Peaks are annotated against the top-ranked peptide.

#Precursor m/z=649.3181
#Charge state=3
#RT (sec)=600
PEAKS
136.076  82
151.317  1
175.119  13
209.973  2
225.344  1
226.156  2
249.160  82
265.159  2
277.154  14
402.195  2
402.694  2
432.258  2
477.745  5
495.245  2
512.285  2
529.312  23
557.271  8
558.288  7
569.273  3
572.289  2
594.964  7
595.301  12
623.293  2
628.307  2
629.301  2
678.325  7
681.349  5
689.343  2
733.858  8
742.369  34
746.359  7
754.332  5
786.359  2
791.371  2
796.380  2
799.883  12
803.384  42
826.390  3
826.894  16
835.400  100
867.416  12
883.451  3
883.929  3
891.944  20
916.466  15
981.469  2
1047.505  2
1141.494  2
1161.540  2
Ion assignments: 136.076 -> Y immonium, 175.119 -> y1, 226.156 -> int. PK, 249.160 -> a2, 265.159 -> y4^2, 277.154 -> b2, 402.195 -> y7^2, 402.694 -> y7^2 iso1, 432.258 -> y3, 512.285 -> y4-17, 529.312 -> y4, 557.271 -> y14^3, 572.289 -> b9^2, 594.964 -> y15^3, 595.301 -> y15^3 iso1, 629.301 -> b11^2, 678.325 -> y11^2, 689.343 -> y5, 733.858 -> y12-17^2, 742.369 -> y12^2, 746.359 -> y6, 786.359 -> y7-17, 791.371 -> y13-17^2, 799.883 -> y13^2, 803.384 -> y7, 826.390 -> y14-18^2, 826.894 -> y14-17^2, 835.400 -> y14^2, 891.944 -> y15^2, 916.466 -> y8, 1047.505 -> y9, 1161.540 -> y10
Proposed peptide: YIADKH(cam)NMLGGC(cam)PKER
Est. probability: 80%
Next best: YIADK(cam)HNMLGGC(cam)PKER, probability 5%
Protein's organism: Schistosoma japonicum
Observed mass: 1944.932 Da

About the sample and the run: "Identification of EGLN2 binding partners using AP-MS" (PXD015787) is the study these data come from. The sample was obtained from Homo sapiens. Sample conditions: material: cell lysate GST pull-down; extract: GST affinity purification, tryptic peptides. For digestion, trypsin was used. Instrument: Q Exactive (fragmentation by HCD).